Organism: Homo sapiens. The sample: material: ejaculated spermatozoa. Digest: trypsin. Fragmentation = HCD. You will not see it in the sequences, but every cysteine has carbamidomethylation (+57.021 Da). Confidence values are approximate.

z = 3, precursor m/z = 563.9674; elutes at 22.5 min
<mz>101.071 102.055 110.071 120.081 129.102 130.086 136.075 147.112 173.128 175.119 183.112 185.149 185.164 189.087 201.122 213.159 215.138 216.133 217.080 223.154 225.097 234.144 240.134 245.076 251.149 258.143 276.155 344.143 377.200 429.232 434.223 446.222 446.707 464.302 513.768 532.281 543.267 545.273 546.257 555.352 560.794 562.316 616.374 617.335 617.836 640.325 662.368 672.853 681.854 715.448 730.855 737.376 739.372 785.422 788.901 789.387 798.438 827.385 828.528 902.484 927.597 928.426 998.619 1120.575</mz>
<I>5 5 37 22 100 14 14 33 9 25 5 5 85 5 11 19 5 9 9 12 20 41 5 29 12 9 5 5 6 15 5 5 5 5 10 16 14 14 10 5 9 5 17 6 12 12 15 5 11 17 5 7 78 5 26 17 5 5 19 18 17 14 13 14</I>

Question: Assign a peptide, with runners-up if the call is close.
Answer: IVDEIDSEKVKAESK (0.99)

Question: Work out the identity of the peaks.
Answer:
- 102.055: imm(E)
- 129.102: y1-H2O
- 130.086: y1-NH3
- 147.112: y1
- 185.164: a2
- 213.159: b2
- 216.133: y2-H2O
- 234.144: y2
- 344.143: int VDE
- 434.223: y4
- 560.794: y10++
- 562.316: y5
- 617.335: y11++
- 672.853: y12-H2O++
- 681.854: y12++
- 730.855: y13-NH3++
- 739.372: y13++
- 788.901: y14++
- 1120.575: y10